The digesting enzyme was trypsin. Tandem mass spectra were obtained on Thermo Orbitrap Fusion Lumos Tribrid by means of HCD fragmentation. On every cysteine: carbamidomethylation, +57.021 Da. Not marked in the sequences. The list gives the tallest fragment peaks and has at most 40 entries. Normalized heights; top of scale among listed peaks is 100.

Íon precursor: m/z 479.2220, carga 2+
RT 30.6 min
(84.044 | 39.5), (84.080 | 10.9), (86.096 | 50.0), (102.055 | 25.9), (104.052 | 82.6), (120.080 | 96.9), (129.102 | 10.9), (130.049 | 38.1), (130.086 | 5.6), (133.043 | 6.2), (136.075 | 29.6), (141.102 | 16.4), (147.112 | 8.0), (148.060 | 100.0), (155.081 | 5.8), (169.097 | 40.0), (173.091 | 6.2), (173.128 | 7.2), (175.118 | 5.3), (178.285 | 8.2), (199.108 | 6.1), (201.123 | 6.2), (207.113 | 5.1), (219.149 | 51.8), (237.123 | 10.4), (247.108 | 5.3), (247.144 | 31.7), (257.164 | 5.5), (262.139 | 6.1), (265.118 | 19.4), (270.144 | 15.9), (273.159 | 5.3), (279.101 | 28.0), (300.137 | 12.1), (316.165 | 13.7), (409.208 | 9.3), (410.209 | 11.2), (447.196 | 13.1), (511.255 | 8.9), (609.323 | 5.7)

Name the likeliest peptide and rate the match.
- FVYTPAME, very likely

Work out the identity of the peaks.
148.060 = y1; 279.101 = y2; 447.196 = y4; 247.144 = b2; 410.209 = b3; 511.255 = b4; 130.049 = y1-18; 219.149 = a2; 141.102 = int PA-28; 169.097 = int PA; 199.108 = int TP; 237.123 = int YT-28; 247.108 = int YT-18; 265.118 = int YT; 270.144 = int TPA; 300.137 = int PAM; 84.044 = imm E-18; 102.055 = imm E; 104.052 = imm M; 120.080 = imm F; 136.075 = imm Y

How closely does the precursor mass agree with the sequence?
The error is -2.0 ppm relative to the theoretical m/z of 479.2230.

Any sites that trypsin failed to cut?
None present.

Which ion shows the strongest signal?
Ion: y1. m/z: 148.060. Corresponds to the last residue (E), charge 1+.

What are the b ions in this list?
b2, b3 and b4.